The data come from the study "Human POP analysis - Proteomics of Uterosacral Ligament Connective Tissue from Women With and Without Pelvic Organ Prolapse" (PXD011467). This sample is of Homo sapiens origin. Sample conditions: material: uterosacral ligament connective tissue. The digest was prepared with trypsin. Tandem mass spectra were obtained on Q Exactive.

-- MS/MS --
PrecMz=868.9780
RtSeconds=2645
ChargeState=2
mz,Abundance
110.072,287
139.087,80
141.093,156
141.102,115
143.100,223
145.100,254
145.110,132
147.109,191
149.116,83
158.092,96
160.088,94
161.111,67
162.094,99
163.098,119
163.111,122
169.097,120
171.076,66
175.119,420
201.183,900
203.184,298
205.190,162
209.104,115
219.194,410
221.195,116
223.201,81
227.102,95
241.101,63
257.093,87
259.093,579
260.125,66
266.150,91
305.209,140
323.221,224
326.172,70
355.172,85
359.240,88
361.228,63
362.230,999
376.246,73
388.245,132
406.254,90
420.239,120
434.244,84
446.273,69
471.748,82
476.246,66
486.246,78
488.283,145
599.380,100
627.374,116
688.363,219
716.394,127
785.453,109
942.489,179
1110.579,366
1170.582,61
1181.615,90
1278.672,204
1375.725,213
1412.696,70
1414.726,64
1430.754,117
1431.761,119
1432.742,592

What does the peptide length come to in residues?
Its length is 14 residues.

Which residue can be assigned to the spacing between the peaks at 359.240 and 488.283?
Observed 129.043, residue mass 129.043, matched to glutamate (E).

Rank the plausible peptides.
1. (itraq8)-GPPAPAPEVEELAR | 0.99

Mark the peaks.
b1	362.230
y1	175.119
y10	1110.579
y13++	688.363
y13	1375.725
y12	1278.672
y8	942.489
y4	488.283
y6	716.394
b4	627.374
a4	599.380
y1-NH3	158.092
int(PPA)	266.150
y11	1181.615
y3	359.240
y8++	471.748
int(PEV)	326.172

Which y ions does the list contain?
y1, y3, y4, y6, y8, y10, y11, y12 and y13.

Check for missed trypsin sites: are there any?
None present.